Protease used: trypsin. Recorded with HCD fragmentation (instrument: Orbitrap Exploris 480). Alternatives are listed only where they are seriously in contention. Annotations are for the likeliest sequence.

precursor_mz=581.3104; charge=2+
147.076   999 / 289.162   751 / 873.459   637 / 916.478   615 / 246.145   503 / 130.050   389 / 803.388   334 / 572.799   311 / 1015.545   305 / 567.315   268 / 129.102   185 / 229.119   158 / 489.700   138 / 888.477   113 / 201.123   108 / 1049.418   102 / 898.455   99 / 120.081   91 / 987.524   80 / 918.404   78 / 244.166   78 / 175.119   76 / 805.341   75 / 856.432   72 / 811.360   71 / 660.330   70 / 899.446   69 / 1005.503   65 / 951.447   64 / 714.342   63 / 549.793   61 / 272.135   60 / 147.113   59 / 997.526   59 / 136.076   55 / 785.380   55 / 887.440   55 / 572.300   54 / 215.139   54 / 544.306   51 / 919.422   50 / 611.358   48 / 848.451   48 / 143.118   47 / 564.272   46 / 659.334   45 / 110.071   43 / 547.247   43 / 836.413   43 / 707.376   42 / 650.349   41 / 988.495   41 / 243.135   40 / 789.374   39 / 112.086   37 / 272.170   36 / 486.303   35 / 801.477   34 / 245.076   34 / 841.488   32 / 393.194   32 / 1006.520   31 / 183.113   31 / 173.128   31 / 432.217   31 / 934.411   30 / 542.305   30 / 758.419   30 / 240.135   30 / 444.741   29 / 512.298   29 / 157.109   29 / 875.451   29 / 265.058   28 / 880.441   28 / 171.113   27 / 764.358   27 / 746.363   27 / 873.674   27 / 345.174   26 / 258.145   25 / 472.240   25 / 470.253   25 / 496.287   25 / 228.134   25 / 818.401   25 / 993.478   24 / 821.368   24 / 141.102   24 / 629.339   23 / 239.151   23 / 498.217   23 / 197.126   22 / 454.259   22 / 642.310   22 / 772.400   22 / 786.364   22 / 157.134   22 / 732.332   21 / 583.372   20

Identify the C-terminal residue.
Q, that is, glutamine.

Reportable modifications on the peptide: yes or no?
None to report.

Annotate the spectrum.
147.076 is y1 +Q | 246.145 is y2 +V | 544.306 is b5 | 659.334 is b6 +D | 746.363 is b7 +S | 803.388 is b8 +G | 916.478 is b9 +I | 1015.545 is b10 +V | 130.050 is y1-17 | 228.134 is y2-18 | 229.119 is y2-17 | 887.440 is y9-18 | 239.151 is b2-18 | 240.135 is b2-17 | 642.310 is b6-17 | 785.380 is b8-18 | 786.364 is b8-17 | 393.194 is b8-18^2+ | 898.455 is b9-18 | 899.446 is b9-17 | 997.526 is b10-18 | 888.477 is a9 | 572.300 is prec-18^2+ | 572.799 is prec-17^2+ | 143.118 is int GI-28 | 171.113 is int GI | 258.145 is int SGI

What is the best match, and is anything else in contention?
1. KQTSVDSGIVQ (very strong)

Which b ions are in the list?
b5, b6, b7, b8, b9 and b10.